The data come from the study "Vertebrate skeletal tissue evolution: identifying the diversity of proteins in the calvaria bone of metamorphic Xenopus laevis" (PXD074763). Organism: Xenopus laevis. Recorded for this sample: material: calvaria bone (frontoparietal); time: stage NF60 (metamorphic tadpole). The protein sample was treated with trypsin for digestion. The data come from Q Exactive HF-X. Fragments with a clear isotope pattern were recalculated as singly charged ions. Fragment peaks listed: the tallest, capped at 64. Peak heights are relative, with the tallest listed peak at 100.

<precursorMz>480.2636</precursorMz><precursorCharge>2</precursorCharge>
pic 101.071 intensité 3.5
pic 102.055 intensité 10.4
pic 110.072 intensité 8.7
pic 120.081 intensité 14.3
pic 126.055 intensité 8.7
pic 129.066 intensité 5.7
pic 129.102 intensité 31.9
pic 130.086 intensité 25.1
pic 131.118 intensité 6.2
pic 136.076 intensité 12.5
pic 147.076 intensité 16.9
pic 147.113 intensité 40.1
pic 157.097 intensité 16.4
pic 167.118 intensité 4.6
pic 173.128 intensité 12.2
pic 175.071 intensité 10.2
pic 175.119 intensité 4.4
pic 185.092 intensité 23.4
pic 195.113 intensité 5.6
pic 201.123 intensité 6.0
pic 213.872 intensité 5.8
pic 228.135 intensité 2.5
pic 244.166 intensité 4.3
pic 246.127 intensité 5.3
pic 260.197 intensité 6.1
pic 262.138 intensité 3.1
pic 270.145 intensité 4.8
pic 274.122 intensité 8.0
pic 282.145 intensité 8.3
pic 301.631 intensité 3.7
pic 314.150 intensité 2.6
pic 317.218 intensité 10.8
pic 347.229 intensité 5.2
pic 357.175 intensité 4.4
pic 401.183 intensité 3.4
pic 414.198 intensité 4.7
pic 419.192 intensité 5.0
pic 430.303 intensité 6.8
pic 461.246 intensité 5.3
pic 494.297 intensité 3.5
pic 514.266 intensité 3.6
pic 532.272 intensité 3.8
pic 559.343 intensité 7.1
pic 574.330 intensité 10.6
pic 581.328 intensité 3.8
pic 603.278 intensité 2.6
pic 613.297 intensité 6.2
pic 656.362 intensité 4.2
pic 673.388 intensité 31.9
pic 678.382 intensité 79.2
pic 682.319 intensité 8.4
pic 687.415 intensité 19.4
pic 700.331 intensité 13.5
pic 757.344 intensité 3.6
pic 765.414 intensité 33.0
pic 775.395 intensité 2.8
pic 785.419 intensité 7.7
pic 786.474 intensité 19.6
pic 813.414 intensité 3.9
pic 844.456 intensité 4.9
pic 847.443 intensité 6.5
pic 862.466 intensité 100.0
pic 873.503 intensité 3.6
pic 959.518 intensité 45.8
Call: PPSPSFSLK
ID confidence: 99%
Modifications: none
Formula: C45H70N10O13
Intensity explained: 65%
Cleavages seen: 8 of 8
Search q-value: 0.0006
Termini: one end was not made by the enzyme
Peak assignments: y(1) (147.11), y(2) (260.20), y(3) (347.23), y(4) (494.30), y(5) (581.33), y(6) (678.38), y(7) (765.41), y(8) (862.47), b(2) (195.11), b(3) (282.15), b(6) (613.30), b(7) (700.33), b(8) (813.41), y(1)-H2O (129.10), y(1)-NH3 (130.09), y(8)-H2O (844.46), b(7)-H2O (682.32), a(2) (167.12), a(8) (785.42), precursor (959.52), internal PS-CO (157.10), internal SL-CO (173.13), internal PS (185.09), internal SL (201.12), internal SPSF (419.19), internal PSFSL (532.27), internal PSPSFS (603.28), imm. F (120.08)